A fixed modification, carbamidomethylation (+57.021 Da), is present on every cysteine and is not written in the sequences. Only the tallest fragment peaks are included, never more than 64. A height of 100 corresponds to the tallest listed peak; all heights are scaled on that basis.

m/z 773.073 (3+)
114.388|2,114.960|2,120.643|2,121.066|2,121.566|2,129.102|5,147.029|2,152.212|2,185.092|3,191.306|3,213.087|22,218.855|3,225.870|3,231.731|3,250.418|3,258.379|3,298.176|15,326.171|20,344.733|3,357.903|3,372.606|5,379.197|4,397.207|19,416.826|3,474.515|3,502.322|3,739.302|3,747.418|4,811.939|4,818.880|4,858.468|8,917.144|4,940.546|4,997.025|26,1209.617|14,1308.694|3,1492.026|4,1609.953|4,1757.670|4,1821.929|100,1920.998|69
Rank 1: [+26.0157]-EGLAVAEEALVDHVAELTATPR (0.40)
Observed mass: 2316.197 Da
Matched peaks:
858.468: y8
1209.617: y11
1308.694: y12
1821.929: y17
1920.998: y18
213.087: b2
326.171: b3
397.207: b4
379.197: b4-H2O
185.092: a2
298.176: a3

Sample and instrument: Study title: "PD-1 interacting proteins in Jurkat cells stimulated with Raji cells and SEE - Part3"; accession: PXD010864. The sample was sourced from Homo sapiens. Recorded for this sample: strain: Jurkat T cells with Raji B cells; material: cell lysate; extract: Strep-Tactin affinity purification of PD-1 complexes. Proteins were proteolysed with trypsin. Spectrometer: Orbitrap Fusion Lumos. Fragment m/z values are singly charged equivalents where a charge could be assigned, and as recorded otherwise.